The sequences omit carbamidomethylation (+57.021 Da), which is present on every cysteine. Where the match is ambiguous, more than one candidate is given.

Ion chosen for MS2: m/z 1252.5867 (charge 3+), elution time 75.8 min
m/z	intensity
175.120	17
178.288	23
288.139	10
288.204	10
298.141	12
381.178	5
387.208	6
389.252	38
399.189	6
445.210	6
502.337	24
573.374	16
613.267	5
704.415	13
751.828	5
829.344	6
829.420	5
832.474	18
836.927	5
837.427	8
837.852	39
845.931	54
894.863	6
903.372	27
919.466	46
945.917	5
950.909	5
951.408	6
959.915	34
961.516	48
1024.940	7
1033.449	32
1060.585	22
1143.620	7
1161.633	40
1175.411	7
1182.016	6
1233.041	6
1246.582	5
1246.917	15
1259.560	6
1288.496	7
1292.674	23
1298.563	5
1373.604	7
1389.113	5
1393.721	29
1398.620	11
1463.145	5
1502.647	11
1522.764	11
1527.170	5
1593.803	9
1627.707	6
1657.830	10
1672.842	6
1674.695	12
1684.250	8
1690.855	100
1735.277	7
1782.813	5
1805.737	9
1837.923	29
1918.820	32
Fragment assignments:
  175.120 y1
  288.139 b3
  288.204 y2
  298.141 int PAE
  387.208 b4
  389.252 y3
  399.189 int PAET
  445.210 int FPAE
  502.337 y4
  573.374 y5
  704.415 y6
  751.828 b13^2+
  829.344 b15-NH3^2+
  832.474 y7
  836.927 y15-H2O^2+
  837.427 y15-H2O^2+ 13C
  837.852 b15^2+
  845.931 y15^2+
  894.863 b16-NH3^2+
  903.372 b16^2+
  919.466 y16^2+
  950.909 b17-H2O^2+
  951.408 b17-NH3^2+
  959.915 b17^2+
  961.516 y8
  1024.940 b18-NH3^2+
  1033.449 b18^2+
  1060.585 y9
  1143.620 y10-H2O
  1161.633 y10
  1182.016 b21^2+
  1246.582 precursor-H2O^3+
  1246.917 precursor-NH3^3+
  1259.560 b11
  1292.674 y11
  1373.604 b12
  1389.113 b25-H2O^2+
  1393.721 y12
  1502.647 b13
  1522.764 y13
  1593.803 y14
  1627.707 b29^2+
  1672.842 y15-H2O
  1674.695 b15
  1684.250 b30^2+
  1690.855 y15
  1782.813 b32-NH3^2+
  1805.737 b16
  1837.923 y16
  1918.820 b17
Top hit: GVMVLDDEDRENEGDMIFPAETMTVEQMALTIR
Assignment confidence: firm, 99%
Precursor error: +4.9 ppm
Intensity explained: 90%
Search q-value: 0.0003
Protein match: 3,4-dihydroxy-2-butanone 4-phosphate synthase (ribB, P0A7J1)
Measured neutral mass: 3754.738 Da
Order not fixed by the main ion series: G1-M3, L5-E11, G14-D15

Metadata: In terms of species, the sample is from Escherichia coli. Experimental condition: fraction: peptide SEC fraction 5. Cleavage enzyme: trypsin. MS instrument: Orbitrap Fusion Lumos | fragmentation: HCD.